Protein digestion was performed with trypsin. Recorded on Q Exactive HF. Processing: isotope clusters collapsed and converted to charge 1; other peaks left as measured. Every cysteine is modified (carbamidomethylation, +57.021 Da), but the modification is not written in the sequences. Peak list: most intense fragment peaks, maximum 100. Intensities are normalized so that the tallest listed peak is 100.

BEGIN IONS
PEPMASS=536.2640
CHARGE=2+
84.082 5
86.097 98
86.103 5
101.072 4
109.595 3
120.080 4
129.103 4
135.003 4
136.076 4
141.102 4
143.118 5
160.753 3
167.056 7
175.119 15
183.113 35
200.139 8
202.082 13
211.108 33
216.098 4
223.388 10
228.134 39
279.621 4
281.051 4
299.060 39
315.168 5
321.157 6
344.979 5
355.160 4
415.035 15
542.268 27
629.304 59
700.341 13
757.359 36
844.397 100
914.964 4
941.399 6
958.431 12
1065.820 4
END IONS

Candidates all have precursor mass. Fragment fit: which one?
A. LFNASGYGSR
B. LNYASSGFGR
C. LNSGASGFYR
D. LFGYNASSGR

LNSGASGFYR, listed as C.

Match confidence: firm
Assignments: immonium L/I (86.097), immonium F (120.080), immonium Y (136.076), y1 (175.119), a2 (200.139), internal-NS (202.082), b2-NH3 (211.108), internal-SGA (216.098), b2 (228.134), b3 (315.168), y2-NH3 (321.157), b4-NH3 (355.160), y4 (542.268), y5 (629.304), y6 (700.341), y7 (757.359), y8 (844.397), y9-NH3 (941.399), y9 (958.431)